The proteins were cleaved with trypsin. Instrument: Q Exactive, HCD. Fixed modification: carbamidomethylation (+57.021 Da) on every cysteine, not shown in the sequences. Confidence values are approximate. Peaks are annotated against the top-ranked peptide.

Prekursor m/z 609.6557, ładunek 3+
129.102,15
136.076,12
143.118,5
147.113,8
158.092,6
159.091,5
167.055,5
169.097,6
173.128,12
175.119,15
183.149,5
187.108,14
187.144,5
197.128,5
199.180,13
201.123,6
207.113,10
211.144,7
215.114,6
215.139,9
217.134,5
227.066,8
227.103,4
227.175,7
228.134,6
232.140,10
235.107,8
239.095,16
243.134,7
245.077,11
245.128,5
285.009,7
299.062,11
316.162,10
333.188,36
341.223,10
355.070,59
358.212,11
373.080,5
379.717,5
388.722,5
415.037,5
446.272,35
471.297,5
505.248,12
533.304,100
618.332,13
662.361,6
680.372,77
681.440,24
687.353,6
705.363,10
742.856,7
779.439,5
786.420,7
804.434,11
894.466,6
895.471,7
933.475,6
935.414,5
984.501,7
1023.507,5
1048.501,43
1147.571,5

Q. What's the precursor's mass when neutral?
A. The value is 1825.945 Da, the product of (m/z − 1.00728) and 3.

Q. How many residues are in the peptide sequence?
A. It contains 16 residues.

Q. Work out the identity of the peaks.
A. 175.119 (y1); 232.140 (y2); 333.188 (y3); 446.272 (y4); 533.304 (y5); 680.372 (y6); 779.439 (y7); 894.466 (y8); 1023.507 (y9); 211.144 (b2); 358.212 (b3); 471.297 (b4); 618.332 (b5); 705.363 (b6); 804.434 (b7); 933.475 (b8); 1048.501 (b9); 1147.571 (b10); 158.092 (y1-NH3); 215.114 (y2-NH3); 316.162 (y3-NH3); 662.361 (y6-H2O); 687.353 (b6-H2O); 786.420 (b7-H2O); 984.501 (b9-CH4SO); 183.149 (a2); 169.097 (internal SV-H2O); 173.128 (internal SI-CO); 187.108 (internal SV); 187.144 (internal IT-CO); 197.128 (internal IT-H2O); 201.123 (internal SI); 207.113 (internal FS-CO); 215.139 (internal IT); 217.134 (internal PF-CO); 227.066 (internal ED-H2O); 235.107 (internal FS); 245.077 (internal ED); 245.128 (internal PF); 505.248 (internal PFLM[+15.9949]); 895.471 (y8 isotope)

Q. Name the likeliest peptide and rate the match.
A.
- LPFLM[+15.9949]SVEDVFSITGR | 0.99

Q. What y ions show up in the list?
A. y1, y2, y3, y4, y5, y6, y7, y8 and y9.

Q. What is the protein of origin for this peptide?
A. Elongation factor Tu (tuf, L7VVM9, Thermoclostridium stercorarium), residues 216 to 231.

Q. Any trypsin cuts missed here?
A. No.

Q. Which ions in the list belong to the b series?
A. b2, b3, b4, b5, b6, b7, b8, b9 and b10.